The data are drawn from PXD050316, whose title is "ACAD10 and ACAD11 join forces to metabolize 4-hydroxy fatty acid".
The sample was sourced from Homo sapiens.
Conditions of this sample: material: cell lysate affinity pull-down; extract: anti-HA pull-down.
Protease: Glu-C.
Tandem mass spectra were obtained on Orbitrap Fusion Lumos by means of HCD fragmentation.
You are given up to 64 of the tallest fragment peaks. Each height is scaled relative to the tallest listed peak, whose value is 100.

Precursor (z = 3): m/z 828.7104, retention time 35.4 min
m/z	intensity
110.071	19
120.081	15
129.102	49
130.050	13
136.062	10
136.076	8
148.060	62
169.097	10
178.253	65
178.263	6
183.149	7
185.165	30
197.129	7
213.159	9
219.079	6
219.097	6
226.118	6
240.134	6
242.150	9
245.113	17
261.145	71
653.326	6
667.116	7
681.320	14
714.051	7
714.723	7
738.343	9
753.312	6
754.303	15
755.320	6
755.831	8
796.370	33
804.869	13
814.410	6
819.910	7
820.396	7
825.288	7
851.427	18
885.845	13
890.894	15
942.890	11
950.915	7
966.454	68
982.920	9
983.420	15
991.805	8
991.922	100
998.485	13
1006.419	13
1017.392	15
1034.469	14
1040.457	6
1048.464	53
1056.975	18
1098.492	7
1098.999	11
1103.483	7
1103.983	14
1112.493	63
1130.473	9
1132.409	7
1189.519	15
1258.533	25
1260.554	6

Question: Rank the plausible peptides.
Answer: VISDEHGIDPTGSYHGDSDLQLE
Confidence in the match: almost certain

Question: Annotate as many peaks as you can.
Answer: Imm-H 110.071 | y1-H2O 130.050 | Imm-Y 136.076 | y1 148.060 | a2 185.165 | b2 213.159 | internal LQ 242.150 | y2 261.145 | a6 653.326 | b6 681.320 | b7 738.343 | b15++ 804.869 | b8 851.427 | b17++ 890.894 | b9 966.454 | b19-H2O++ 982.920 | b19-H2O++ isotope 983.420 | b19++ 991.922 | b20++ 1048.464 | b21-H2O++ 1103.483 | b21-NH3++ 1103.983 | b21++ 1112.493

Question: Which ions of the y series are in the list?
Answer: y1 and y2.